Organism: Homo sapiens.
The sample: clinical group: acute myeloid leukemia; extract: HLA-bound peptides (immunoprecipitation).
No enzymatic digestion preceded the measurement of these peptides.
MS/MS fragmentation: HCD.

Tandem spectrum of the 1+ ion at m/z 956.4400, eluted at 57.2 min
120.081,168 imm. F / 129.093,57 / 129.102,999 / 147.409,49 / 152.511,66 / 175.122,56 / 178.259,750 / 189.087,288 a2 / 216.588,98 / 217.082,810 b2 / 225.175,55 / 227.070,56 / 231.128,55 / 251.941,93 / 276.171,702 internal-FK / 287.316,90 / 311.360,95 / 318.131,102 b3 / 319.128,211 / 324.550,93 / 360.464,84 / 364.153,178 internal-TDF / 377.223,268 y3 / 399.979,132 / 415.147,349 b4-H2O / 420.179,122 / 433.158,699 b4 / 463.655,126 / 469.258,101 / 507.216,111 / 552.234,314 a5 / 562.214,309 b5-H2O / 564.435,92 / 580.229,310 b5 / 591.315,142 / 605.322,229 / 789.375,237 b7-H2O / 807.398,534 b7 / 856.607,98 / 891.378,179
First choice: SETDFKVM - 98%
Molecular formula: C41H65N9O15S
Intensity explained: 55%
Backbone bonds with an ion: 5 of 7
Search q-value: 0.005
Source protein: Pre-mRNA-splicing regulator WTAP (WTAP, Q15007)
Location: 14-21
Observed mass: 955.433 Da
Order not shown by the fragments: S1-E2, K6-V7